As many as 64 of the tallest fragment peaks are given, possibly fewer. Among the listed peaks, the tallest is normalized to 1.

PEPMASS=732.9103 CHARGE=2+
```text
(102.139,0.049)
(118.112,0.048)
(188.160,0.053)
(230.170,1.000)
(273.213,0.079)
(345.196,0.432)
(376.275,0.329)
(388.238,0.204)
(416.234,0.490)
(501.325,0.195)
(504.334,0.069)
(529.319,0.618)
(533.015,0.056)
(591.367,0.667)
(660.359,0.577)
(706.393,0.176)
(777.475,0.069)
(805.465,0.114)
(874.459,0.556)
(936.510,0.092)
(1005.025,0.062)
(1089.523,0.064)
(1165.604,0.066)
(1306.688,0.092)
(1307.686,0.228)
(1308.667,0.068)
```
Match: [TMT6plex]-DALMVDSQK[TMT6plex]
Estimated probability: 99%
PTMs: a TMT 6/10/11-plex tag on the N-terminus and a TMT 6/10/11-plex tag on K9
Molecular formula: C57[13C]8H111N13[15N]2O20S
Mass error: +0.1 ppm
Backbone bonds with an ion: 8 of 8
Species: Homo sapiens
Measured neutral mass: 1463.806 Da
Residues whose order the peaks leave open: none
Fragment assignments:
```text
(102.139,0.049) [?]
(118.112,0.048) [?]
(188.160,0.053) [?]
(230.170,1.000) [tag ion]
(273.213,0.079) [?]
(345.196,0.432) [b1]
(376.275,0.329) [y1]
(388.238,0.204) [a2]
(416.234,0.490) [b2]
(501.325,0.195) [a3]
(504.334,0.069) [y2]
(529.319,0.618) [b3]
(533.015,0.056) [?]
(591.367,0.667) [y3]
(660.359,0.577) [b4]
(706.393,0.176) [y4]
(777.475,0.069) [?]
(805.465,0.114) [y5]
(874.459,0.556) [b6]
(936.510,0.092) [y6]
(1005.025,0.062) [?]
(1089.523,0.064) [?]
(1165.604,0.066) [?]
(1306.688,0.092) [?]
(1307.686,0.228) [?]
(1308.667,0.068) [?]
```

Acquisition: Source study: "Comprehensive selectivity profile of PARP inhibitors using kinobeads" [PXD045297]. The sample was taken from Homo sapiens. The sample was digested using trypsin.